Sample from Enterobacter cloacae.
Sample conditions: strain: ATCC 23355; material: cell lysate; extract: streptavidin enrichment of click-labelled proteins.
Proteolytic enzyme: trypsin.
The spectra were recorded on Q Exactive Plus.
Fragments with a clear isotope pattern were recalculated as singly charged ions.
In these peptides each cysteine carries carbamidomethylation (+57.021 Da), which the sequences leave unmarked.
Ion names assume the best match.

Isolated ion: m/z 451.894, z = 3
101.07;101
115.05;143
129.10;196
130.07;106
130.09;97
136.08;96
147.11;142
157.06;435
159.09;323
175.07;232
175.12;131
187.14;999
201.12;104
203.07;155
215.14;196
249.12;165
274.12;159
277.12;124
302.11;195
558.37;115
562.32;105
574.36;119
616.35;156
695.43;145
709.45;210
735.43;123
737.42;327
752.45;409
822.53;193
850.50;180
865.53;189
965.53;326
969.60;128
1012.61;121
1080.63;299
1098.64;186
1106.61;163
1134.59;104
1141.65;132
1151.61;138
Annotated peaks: y6 at 737.42 | y8 at 965.53 | imm W at 159.09 | a2 at 175.07 | y1-H2O at 129.10 | y7 at 850.50 | b2 at 203.07 | y1 at 147.11 | y9 at 1151.61 | y5 at 574.36 | y9-NH3 at 1134.59 | y2-NH3 at 201.12 | y1-NH3 at 130.09 | imm Y at 136.08
Possible identities: {"SDWDIYKDIAK": 0.99}
PTMs: none
Molecular formula: C62H92N14O20
Calculated mass: 1352.6612 Da
Matched intensity: 32%
Bonds covered: 6 of 10
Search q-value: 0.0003
Precursor neutral mass: 1352.660 Da